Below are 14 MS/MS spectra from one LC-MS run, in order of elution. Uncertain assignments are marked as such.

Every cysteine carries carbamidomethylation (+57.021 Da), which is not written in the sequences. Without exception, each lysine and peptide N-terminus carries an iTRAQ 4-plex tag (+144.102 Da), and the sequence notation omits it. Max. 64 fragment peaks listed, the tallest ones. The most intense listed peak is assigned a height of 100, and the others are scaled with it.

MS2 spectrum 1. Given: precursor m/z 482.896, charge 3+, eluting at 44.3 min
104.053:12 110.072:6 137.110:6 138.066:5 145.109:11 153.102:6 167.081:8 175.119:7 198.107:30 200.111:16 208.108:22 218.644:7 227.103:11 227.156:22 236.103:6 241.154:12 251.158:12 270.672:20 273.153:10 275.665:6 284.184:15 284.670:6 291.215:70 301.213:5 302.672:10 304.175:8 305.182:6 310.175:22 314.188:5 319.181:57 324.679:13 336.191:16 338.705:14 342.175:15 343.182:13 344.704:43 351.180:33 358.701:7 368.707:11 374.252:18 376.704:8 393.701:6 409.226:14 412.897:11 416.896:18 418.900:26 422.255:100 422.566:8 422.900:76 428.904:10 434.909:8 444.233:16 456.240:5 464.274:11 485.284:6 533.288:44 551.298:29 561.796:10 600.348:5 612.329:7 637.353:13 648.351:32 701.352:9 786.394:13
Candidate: RPM[Oxidation]SS[Phospho]PEMK
Reliability: 75%
Other candidates: RPM[Oxidation]S[Phospho]SPEMK (prob. 20%)
Same sequence; the site is what is uncertain.
Organism: Mus musculus
Ions assigned under the best match:
y(2): 422.255
y(1): 291.215
y(3)-H2O: 533.288
b(5)-H3PO4++: 351.180
y(4): 648.351
y(3): 551.298
y(4)++: 324.679
immonium M: 104.053
tag ion: 145.109
b(3)++: 273.153
b(5)-H3PO4: 701.352
b(1): 301.213

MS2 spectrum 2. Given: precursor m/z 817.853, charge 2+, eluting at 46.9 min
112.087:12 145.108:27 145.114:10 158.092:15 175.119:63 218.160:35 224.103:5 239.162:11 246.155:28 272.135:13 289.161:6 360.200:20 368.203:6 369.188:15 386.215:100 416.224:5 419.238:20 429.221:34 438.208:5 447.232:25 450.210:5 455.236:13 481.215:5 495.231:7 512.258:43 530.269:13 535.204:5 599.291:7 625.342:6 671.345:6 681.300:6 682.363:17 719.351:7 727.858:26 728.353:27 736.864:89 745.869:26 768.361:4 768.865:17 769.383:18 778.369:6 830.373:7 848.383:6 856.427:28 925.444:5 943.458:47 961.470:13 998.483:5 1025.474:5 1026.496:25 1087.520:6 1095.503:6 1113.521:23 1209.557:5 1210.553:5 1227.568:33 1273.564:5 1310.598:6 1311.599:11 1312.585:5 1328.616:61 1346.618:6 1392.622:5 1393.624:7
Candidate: TNSM[Oxidation]SSSGLGS[Phospho]PNR
Reliability: 99%
Chemical formula: C57[13C]3H104N20[15N]O28PS
Calculated monoisotopic mass: 1633.6889 Da
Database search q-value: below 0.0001
Organism: Mus musculus
Ions assigned:
y(3): 386.215
y(1): 175.119
y(10)-H3PO4: 943.458
y(5)-H3PO4: 512.258
a(1): 218.160
b(3)-H2O: 429.221
b(1): 246.155
y(9)-H3PO4: 856.427
tag ion: 145.108
b(3): 447.232
a(3): 419.238
b(2): 360.200
y(7)-H3PO4: 682.363
precursor-H3PO4++: 768.865
y(3)-NH3: 369.188
y(1)-NH3: 158.092
y(2)-NH3: 272.135
b(9)-CH4SO: 961.470
y(4)-H3PO4: 455.236
b(4)-CH4SO: 530.269
immonium R-NH3: 112.087
b(5): 681.300
y(6)-H3PO4: 625.342
y(3)-H2O: 368.203
b(8)-CH4SO: 848.383
y(2): 289.161
y(4)-H2O: 535.204
b(9): 1025.474

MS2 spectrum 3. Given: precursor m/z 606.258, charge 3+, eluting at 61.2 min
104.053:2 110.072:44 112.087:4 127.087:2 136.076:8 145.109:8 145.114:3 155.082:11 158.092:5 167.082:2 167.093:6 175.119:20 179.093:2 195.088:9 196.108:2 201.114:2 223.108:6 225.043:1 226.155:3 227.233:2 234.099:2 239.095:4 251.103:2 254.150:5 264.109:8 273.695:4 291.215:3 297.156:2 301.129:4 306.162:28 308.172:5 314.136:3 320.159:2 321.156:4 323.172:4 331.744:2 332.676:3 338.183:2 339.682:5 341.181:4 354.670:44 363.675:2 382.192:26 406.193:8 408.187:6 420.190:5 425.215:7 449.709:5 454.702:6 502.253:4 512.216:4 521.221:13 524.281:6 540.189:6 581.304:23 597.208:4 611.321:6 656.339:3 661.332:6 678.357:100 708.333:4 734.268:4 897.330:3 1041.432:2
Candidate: YHGHS[Phospho]MSDPGVSYR
Reliability: 90%
Other candidates: YHGHSMS[Phospho]DPGVSYR (prob. 5%)
Same sequence; the site is what is uncertain.
Chemical formula: C72[13C]3H110N22[15N]O26PS
Calculated monoisotopic mass: 1815.7522 Da
Organism: Mus musculus
Ions assigned under the best match:
y(6): 678.357
b(5)-H3PO4++: 354.670
immonium H: 110.072
y(5): 581.304
y(1): 175.119
b(8)-H3PO4++: 521.221
internal PG: 155.082
internal HG: 195.088
tag ion: 145.109
immonium Y: 136.076
y(3): 425.215
y(6)-NH3: 661.332
y(4): 524.281
internal HG-CO: 167.093
y(3)-NH3: 408.187
internal SY-CO: 223.108
internal PGV: 254.150
b(6)-H3PO4++: 420.190
y(1)-NH3: 158.092
b(1): 308.172
y(6)++: 339.682
internal PGVS: 341.181
b(3): 502.253
b(5)-H3PO4: 708.333
immonium R-NH3: 112.087
y(2)-NH3: 321.156
internal SY: 251.103
b(8)-H3PO4: 1041.432
y(2): 338.183
internal PG-CO: 127.087
b(4)++: 320.159
immonium M: 104.053

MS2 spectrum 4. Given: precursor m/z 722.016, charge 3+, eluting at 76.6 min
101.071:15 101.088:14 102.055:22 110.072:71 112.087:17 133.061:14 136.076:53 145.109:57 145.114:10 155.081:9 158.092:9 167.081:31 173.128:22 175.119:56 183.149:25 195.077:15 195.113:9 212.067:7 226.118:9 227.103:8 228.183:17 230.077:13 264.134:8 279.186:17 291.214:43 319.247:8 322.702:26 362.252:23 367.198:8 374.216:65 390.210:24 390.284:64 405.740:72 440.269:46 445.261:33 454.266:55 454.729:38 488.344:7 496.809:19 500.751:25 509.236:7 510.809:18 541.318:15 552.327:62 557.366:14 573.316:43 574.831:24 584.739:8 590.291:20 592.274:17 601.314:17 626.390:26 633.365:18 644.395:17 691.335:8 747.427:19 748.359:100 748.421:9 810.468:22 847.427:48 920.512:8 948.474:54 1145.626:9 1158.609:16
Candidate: KAS[Phospho]SPS[Phospho]PLTVGTAESQR
Reliability: 85%
Other candidates: KASS[Phospho]PS[Phospho]PLTVGTAESQR (prob. 15%)
Same sequence; the site is what is uncertain.
Chemical formula: C79[13C]6H148N24[15N]2O35P2
Calculated monoisotopic mass: 2163.0218 Da
Organism: Mus musculus
Ions assigned under the best match:
y(7): 748.359
tag ion: 145.109
y(1): 175.119
y(9): 948.474
y(8): 847.427
b(6)-H3PO4++: 454.729
b(4)-H3PO4++: 322.702
y(3): 390.210
immonium E: 102.055
y(5): 590.291
b(3)-H3PO4++: 279.186
immonium R-NH3: 112.087
b(4)-H3PO4: 644.395
y(11): 1158.609
immonium Q: 101.071
b(3)-H3PO4: 557.366
y(1)-NH3: 158.092
y(6): 691.335
b(2): 488.344

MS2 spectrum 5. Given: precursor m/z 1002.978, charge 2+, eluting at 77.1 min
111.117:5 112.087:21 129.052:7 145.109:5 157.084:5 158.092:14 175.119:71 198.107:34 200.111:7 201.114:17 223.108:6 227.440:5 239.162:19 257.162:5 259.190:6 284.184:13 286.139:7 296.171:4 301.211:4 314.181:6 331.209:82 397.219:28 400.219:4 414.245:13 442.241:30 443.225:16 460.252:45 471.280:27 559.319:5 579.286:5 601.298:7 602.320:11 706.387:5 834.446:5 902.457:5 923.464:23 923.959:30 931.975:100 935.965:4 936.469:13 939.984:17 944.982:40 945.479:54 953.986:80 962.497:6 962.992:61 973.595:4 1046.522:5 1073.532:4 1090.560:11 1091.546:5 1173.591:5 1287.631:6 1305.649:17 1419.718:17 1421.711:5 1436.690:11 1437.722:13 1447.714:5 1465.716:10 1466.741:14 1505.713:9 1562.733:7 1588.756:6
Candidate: RTS[Phospho]MGGTQQQFVEGVR
Reliability: 90%
Other candidates: RT[Phospho]SMGGTQQQFVEGVR (prob. 5%)
Same sequence; the site is what is uncertain.
Chemical formula: C77[13C]3H134N26[15N]O29PS
Calculated monoisotopic mass: 2003.9370 Da
Organism: Mus musculus
Ions assigned under the best match:
y(3): 331.209
precursor-H3PO4++: 953.986
y(1): 175.119
y(4): 460.252
y(4)-H2O: 442.241
b(3)-H3PO4: 471.280
immonium R-NH3: 112.087
y(12): 1305.649
y(4)-NH3: 443.225
y(1)-NH3: 158.092
b(4)-H3PO4: 602.320
y(13): 1436.690
y(9): 1090.560
y(14)-H3PO4: 1505.713
b(10)-H3PO4++: 601.298
internal VEG: 286.139
y(8): 962.497
y(3)-NH3: 314.181
y(12)-H2O: 1287.631
b(12)-H3PO4: 1447.714
y(2)-NH3: 257.162
y(5): 559.319
y(6): 706.387
tag ion: 145.109
y(7): 834.446
y(10)-H2O: 1173.591
b(9)-H3PO4: 1073.532
b(1): 301.211

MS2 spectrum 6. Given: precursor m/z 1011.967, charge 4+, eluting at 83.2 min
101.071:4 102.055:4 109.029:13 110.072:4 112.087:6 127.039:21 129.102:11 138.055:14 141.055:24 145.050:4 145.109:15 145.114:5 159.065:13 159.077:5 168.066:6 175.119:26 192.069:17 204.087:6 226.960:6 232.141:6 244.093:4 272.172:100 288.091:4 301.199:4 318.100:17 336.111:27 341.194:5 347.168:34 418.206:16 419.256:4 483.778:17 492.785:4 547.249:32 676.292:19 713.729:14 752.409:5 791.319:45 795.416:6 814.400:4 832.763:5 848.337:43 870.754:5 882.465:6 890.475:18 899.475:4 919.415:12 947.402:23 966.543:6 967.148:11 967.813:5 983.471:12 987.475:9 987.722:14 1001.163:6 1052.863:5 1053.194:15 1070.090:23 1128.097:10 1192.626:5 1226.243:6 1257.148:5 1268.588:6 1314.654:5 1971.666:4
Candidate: SDAEEDGVTGSQDEEDSKPKAEEDEILNRS[Phospho]PR
Reliability: 99%
Chemical formula: C153[13C]9H263N45[15N]3O70P
Calculated monoisotopic mass: 4043.8446 Da
Organism: Mus musculus
Ions assigned:
y(2): 272.172
b(6): 791.319
b(7): 848.337
b(2): 347.168
b(4): 547.249
y(1): 175.119
y(16)-H3PO4++: 1070.090
b(8): 947.402
b(5): 676.292
y(14)-H3PO4++: 890.475
y(8)-H3PO4++: 483.778
b(3): 418.206
tag ion: 145.109
precursor-H3PO4++++ M+1: 987.722
a(8): 919.415
precursor-H3PO4++++: 987.475
y(8)-H3PO4: 966.543
b(1): 232.141
immonium R-NH3: 112.087
internal TG: 159.077
y(19)+++: 870.754
y(3)-H3PO4: 341.194
immonium E: 102.055
y(7)-H3PO4++: 419.256
immonium Q: 101.071
internal QD: 244.093

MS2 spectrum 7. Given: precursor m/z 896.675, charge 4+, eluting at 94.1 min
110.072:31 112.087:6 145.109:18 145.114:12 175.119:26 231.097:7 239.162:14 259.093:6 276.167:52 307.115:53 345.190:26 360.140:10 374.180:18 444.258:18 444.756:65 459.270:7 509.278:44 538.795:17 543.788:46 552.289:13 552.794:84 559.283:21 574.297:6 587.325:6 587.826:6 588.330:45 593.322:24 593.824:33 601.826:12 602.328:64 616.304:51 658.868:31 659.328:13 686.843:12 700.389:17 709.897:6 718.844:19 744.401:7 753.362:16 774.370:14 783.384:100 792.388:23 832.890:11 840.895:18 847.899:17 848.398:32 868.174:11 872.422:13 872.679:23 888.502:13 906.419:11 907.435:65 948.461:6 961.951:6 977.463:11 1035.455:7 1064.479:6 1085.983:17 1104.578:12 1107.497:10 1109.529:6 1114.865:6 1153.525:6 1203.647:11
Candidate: AEVGKDESVITEEMNGKEMS[Phospho]PGHGPGETR
Reliability: 90%
Other candidates: AEVGKDESVIT[Phospho]EEMNGKEMSPGHGPGETR (prob. 5%)
Same sequence; the site is what is uncertain.
Chemical formula: C137[13C]9H240N40[15N]3O55PS2
Calculated monoisotopic mass: 3582.6697 Da
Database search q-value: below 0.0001
Organism: Mus musculus
Ions assigned under the best match:
y(14)-H3PO4++: 783.384
b(8)++: 552.794
y(9): 907.435
b(6)++: 444.756
b(9)++: 602.328
y(2): 276.167
y(6): 616.304
b(8)-H2O++: 543.788
b(7)++: 509.278
b(9)-H2O++ M+1: 593.824
immonium H: 110.072
b(10)++: 658.868
y(1): 175.119
b(2): 345.190
b(9)-H2O++: 593.322
y(5): 559.283
tag ion: 145.109
b(3): 444.258
b(11)-H2O++: 700.389
y(7): 753.362
b(6): 888.502
b(8): 1104.578
b(9): 1203.647
internal TEE: 360.140
y(11)-H3PO4: 1107.497
internal TE: 231.097
internal GKE: 459.270
internal GKDE: 574.297
immonium R-NH3: 112.087
internal EE: 259.093

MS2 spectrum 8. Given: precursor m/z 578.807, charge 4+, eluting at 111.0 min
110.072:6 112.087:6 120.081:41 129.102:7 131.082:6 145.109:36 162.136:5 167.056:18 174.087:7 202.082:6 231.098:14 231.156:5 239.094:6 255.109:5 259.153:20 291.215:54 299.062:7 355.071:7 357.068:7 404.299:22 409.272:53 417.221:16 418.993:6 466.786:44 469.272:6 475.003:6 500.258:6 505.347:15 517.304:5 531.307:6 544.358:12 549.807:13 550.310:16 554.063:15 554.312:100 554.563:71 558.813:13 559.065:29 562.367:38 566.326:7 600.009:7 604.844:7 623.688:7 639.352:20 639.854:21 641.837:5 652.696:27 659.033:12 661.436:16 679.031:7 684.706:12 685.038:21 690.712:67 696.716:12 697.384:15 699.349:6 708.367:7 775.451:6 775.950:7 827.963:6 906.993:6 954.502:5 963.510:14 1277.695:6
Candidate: NSATFKS[Phospho]FEDRVGTIK
Reliability: 99%
Chemical formula: C91[13C]9H163N25[15N]3O32P
Calculated monoisotopic mass: 2311.1939 Da
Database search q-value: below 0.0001
Organism: Mus musculus
Ions assigned:
precursor-H3PO4++++: 554.312
precursor-H3PO4++++ M+1: 554.563
y(1): 291.215
y(6)++: 409.272
y(7)++: 466.786
immonium F: 120.081
y(4): 562.367
tag ion: 145.109
y(2): 404.299
y(10)-H3PO4++ M+1: 639.854
y(10)-H3PO4++: 639.352
b(1): 259.153
y(5): 661.436
b(3): 417.221
y(3): 505.347
y(4)-H2O: 544.358
y(11)-H3PO4++ M+1: 775.950
y(9)++: 604.844
y(10)-H3PO4: 1277.695
y(8)++: 531.307
b(10)-H3PO4++: 699.349
immonium R-NH3: 112.087
b(6)++: 469.272
b(4)-H2O: 500.258
y(11)-H3PO4++: 775.451
b(9)-H3PO4++: 641.837
a(1): 231.156

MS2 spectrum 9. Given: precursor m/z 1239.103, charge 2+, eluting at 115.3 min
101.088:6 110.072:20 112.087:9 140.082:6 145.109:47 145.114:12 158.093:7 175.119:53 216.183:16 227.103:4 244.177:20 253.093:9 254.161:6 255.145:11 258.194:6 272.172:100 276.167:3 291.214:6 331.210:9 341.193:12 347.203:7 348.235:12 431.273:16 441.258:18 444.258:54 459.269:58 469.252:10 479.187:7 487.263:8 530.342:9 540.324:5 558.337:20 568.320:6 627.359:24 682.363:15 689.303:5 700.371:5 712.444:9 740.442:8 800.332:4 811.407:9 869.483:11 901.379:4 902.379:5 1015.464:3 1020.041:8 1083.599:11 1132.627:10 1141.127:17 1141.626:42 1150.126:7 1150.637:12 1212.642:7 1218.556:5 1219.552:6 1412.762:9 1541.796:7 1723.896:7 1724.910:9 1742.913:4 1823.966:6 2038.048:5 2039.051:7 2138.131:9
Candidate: VSQVS[Phospho]LESLEKENVQS[Phospho]PR
Reliability: 99%
Chemical formula: C93[13C]6H171N27[15N]2O40P2
Calculated monoisotopic mass: 2476.1855 Da
Organism: Mus musculus
Ions assigned:
y(2): 272.172
b(3): 459.269
y(1): 175.119
tag ion: 145.109
b(5)-H3PO4: 627.359
b(4): 558.337
b(1): 244.177
b(3)-H2O: 441.258
a(3): 431.273
a(1): 216.183
y(6)-H3PO4: 682.363
y(3)-H3PO4: 341.193
y(2)-NH3: 255.145
b(7)-H3PO4: 869.483
y(8)-H3PO4: 1083.599
y(4)-H3PO4: 469.252
a(4): 530.342
b(2): 331.210
immonium R-NH3: 112.087
y(7)-H3PO4: 811.407
y(11)-H3PO4: 1412.762
b(6)-H3PO4: 740.442
y(12)-H3PO4: 1541.796
y(1)-NH3: 158.093
y(9)-H3PO4: 1212.642
y(5)-H3PO4: 568.320
y(2)-H2O: 254.161
b(4)-H2O: 540.324

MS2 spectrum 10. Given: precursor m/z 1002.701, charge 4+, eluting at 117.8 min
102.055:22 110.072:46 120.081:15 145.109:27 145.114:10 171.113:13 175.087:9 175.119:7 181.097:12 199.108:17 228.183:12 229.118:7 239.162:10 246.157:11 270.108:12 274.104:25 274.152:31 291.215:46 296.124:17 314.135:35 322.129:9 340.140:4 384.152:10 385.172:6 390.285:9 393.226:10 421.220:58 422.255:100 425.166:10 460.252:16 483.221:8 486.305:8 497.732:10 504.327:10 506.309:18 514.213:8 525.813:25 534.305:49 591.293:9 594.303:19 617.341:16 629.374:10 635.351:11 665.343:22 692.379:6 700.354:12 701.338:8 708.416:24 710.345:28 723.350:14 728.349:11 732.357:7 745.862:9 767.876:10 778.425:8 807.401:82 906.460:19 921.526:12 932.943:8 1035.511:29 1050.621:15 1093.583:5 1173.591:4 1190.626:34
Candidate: EFITGDVEPTDAES[Phospho]AW[Oxidation]HSENEEEDKLAGDMK
Reliability: 75%
Other candidates: EFITGDVEPTDAES[Phospho]AWH[Oxidation]SENEEEDKLAGDMK (prob. 10%)
Same sequence; the site is what is uncertain.
Organism: Mus musculus
Ions assigned under the best match:
y(2): 422.255
b(6): 807.401
b(2): 421.220
b(3): 534.305
immonium H: 110.072
y(1): 291.215
internal PTD: 314.135
b(1): 274.152
b(8): 1035.511
tag ion: 145.109
internal TGD: 274.104
y(7)++: 525.813
y(5): 665.343
immonium E: 102.055
y(4): 594.303
b(7): 906.460
a(3): 506.309
internal PT: 199.108
internal PTD-H2O: 296.124
b(4)-H2O: 617.341
immonium F: 120.081
y(7): 1050.621
internal PT-CO: 171.113
internal PT-H2O: 181.097
b(4): 635.351
a(1): 246.157
a(2): 393.226
y(14)-H2O++: 932.943
internal PTDAE: 514.213
y(6): 778.425
internal VE: 229.118
internal PTDA: 385.172
b(5): 692.379
internal W[Oxidation]H: 340.140

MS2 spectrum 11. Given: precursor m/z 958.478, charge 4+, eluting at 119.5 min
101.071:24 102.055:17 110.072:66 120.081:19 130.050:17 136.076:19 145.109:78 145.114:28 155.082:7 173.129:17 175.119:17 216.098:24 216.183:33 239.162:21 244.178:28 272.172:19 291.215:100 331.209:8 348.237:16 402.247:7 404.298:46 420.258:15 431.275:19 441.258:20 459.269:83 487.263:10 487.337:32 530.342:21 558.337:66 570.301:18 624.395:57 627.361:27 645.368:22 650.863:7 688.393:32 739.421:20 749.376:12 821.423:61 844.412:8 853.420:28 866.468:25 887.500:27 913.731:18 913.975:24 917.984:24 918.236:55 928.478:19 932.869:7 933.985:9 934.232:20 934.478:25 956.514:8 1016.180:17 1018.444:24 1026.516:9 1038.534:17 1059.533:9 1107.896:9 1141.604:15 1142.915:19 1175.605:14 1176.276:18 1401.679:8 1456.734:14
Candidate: VSQVSLESLEKENVQS[Phospho]PRYLEEDDHM[Oxidation]IK
Reliability: 85%
Other candidates: something unlisted (prob. 15%)
Chemical formula: C153[13C]9H265N41[15N]3O58PS
Calculated monoisotopic mass: 3829.8811 Da
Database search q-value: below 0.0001
Organism: Mus musculus
Ions assigned:
y(1): 291.215
b(3): 459.269
tag ion: 145.109
immonium H: 110.072
b(4): 558.337
y(12)-CH4SO++: 821.423
y(4)-CH4SO: 624.395
y(2): 404.298
a(1): 216.183
y(3)-CH4SO: 487.337
y(4): 688.393
y(12)++: 853.420
b(1): 244.178
b(5)-H2O: 627.361
b(7): 887.500
precursor-H3PO4++++ M+2: 934.478
b(13)++: 866.468
immonium Q: 101.071
internal SQ: 216.098
b(5): 645.368
a(4): 530.342
y(5)-CH4SO: 739.421
b(3)-H2O: 441.258
precursor-H3PO4++++ M+1: 934.232
immonium Y: 136.076
a(3): 431.275
immonium E: 102.055
precursor-H3PO4++++: 933.985
b(8)-H2O: 956.514
y(12)-H2O++: 844.412
b(2): 331.209
internal EK: 402.247

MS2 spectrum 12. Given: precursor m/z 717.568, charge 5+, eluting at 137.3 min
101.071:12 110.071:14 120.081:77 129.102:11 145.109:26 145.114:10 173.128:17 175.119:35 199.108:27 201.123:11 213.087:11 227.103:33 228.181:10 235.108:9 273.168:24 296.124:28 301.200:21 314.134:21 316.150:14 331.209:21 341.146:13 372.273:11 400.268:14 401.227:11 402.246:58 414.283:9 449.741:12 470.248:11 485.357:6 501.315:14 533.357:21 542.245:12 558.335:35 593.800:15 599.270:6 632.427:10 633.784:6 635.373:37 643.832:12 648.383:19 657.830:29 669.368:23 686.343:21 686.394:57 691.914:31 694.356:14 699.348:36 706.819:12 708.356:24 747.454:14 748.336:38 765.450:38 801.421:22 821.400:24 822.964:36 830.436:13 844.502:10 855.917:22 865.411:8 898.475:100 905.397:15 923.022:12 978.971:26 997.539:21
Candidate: QQS[Phospho]TGSDRLSQTPESLDFLKVPDQGVAGVR
Reliability: 75%
Other candidates: QQST[Phospho]GSDRLSQTPESLDFLKVPDQGVAGVR (prob. 15%); QQSTGS[Phospho]DRLSQTPESLDFLKVPDQGVAGVR (prob. 5%)
Same sequence; the site is what is uncertain.
Organism: Mus musculus
Ions assigned under the best match:
y(9): 898.475
immonium F: 120.081
y(4): 402.246
y(7): 686.394
b(12)-H2O++: 748.336
y(13)++: 765.450
y(11)++: 635.373
y(14)++: 822.964
y(1): 175.119
y(6): 558.335
internal PE: 227.103
y(12)++: 691.914
b(11)-H3PO4++: 657.830
internal PES-H2O: 296.124
internal TP: 199.108
tag ion: 145.109
b(17)-H3PO4++: 978.971
b(12)-H3PO4++: 708.356
b(1): 273.168
b(14)-H3PO4++: 821.400
y(7)-NH3: 669.368
y(8): 801.421
y(3): 331.209
internal FLK: 533.357
internal PES: 314.134
y(10): 997.539
internal DFLK: 648.383
internal LS-CO: 173.128
b(10)-H3PO4++: 593.800
b(15)-NH3++: 905.397
y(5): 501.315
internal SLD: 316.150
internal PDQ: 341.146
b(11)++: 706.819
y(9)++: 449.741
y(16)++: 923.022
internal PESLD: 542.245
immonium Q: 101.071
b(2): 401.227
b(3)-H3PO4: 470.248
internal PD: 213.087
internal LS: 201.123
internal KV: 372.273
internal FLKV: 632.427
b(10)-H2O++: 633.784
internal LKV: 485.357
b(9)++: 599.270

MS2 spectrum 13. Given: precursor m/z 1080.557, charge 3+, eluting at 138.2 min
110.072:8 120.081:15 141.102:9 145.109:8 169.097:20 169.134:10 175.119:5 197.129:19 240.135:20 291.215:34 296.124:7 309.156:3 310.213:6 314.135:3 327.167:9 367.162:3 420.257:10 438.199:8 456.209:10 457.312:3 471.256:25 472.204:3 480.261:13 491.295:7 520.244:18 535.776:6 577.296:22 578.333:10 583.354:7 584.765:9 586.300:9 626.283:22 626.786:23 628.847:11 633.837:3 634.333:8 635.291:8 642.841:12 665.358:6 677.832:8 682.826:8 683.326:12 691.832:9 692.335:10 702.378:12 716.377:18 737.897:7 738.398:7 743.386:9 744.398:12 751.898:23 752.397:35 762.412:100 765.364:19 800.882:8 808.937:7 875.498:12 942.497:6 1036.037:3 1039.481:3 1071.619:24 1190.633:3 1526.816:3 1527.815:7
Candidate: RRGS[Phospho]GSVDETLFALPAASEPVIPSSAEK
Reliability: 60%
Other candidates: RRGSGS[Phospho]VDETLFALPAASEPVIPSSAEK (prob. 40%)
Same sequence; the site is what is uncertain.
Organism: Mus musculus
Ions assigned under the best match:
y(6): 762.412
b(13)-H3PO4++ M+1: 752.397
y(1): 291.215
b(8)-H3PO4++: 471.256
y(9): 1071.619
b(10)-H2O++ M+1: 626.786
b(13)-H3PO4++: 751.898
b(10)-H2O++: 626.283
internal PAA: 240.135
internal PA: 169.097
internal PV: 197.129
b(12)++: 765.364
b(8)++: 520.244
b(12)-H3PO4++: 716.377
immonium F: 120.081
y(7): 875.498
y(6)-H2O: 744.398
b(11)-H3PO4++: 642.841
b(11)-H2O++ M+1: 683.326
y(2): 420.257
internal PV-CO: 169.134
b(11)++ M+1: 692.335
internal PAASE: 456.209
y(4): 578.333
internal PA-CO: 141.102
b(10)-H3PO4++: 586.300
internal PAAS: 327.167
b(9)++: 584.765
b(11)++: 691.832
b(11)-H2O++: 682.826
b(10)++: 635.291
tag ion: 145.109
b(13)++: 800.882
y(3): 491.295
b(4)-H3PO4: 583.354
internal SEP-H2O: 296.124
y(5): 665.358
internal PVI: 310.213
b(9)-H3PO4++: 535.776
b(8): 1039.481
internal PSSAE: 472.204
y(14): 1526.816
b(2): 457.312
b(19)-H3PO4++: 1036.037
internal SEP: 314.135
b(22)-H3PO4++: 1190.633

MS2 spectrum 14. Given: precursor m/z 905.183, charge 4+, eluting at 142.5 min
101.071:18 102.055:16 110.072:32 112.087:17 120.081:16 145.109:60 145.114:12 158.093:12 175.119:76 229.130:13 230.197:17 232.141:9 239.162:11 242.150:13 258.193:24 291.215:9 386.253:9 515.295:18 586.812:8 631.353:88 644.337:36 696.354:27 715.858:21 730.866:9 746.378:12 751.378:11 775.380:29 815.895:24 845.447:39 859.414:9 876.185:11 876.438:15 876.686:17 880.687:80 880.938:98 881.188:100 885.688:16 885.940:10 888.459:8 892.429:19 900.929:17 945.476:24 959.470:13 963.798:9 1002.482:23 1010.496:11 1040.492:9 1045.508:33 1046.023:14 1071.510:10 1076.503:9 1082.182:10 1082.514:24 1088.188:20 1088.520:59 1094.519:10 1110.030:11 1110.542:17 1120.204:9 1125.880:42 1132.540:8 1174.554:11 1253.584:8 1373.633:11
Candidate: LQEEMLQREEAESTLQS[Phospho]FRQDVDNASLAR
Reliability: 85%
Other candidates: LQEEMLQREEAEST[Phospho]LQSFRQDVDNASLAR (prob. 10%)
Same sequence; the site is what is uncertain.
Chemical formula: C144[13C]3H242N44[15N]O57PS
Calculated monoisotopic mass: 3616.6951 Da
Organism: Mus musculus
Ions assigned under the best match:
precursor-H3PO4++++ M+2: 881.188
precursor-H3PO4++++ M+1: 880.938
y(6): 631.353
precursor-H3PO4++++: 880.687
y(1): 175.119
tag ion: 145.109
y(10): 1088.520
y(8): 845.447
b(4): 644.337
y(19)-H3PO4++: 1045.508
b(5): 775.380
y(12)++: 696.354
b(12)++: 815.895
y(17)-H3PO4++: 945.476
b(1): 258.193
b(10)++: 715.858
immonium Q: 101.071
b(3): 515.295
precursor-NH3++++: 900.929
a(1): 230.197
immonium R-NH3: 112.087
immonium E: 102.055
immonium F: 120.081
internal LQ: 242.150
y(2)-NH3: 229.130
y(7): 746.378
y(1)-NH3: 158.093
y(21)-H3PO4++: 1174.554
b(11)++: 751.378
y(20)-H3PO4++: 1110.030
y(10)-NH3: 1071.510
y(19)++: 1094.519
b(13)++: 859.414
b(2): 386.253
y(13)-H3PO4++: 730.866
b(6): 888.459
b(8)++: 586.812

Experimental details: Sample from Mus musculus. The sample: material: primary astrocytes; extract: singly phosphorylated peptides; fraction: 2. Proteolysis was carried out with trypsin. Data acquired on Q Exactive.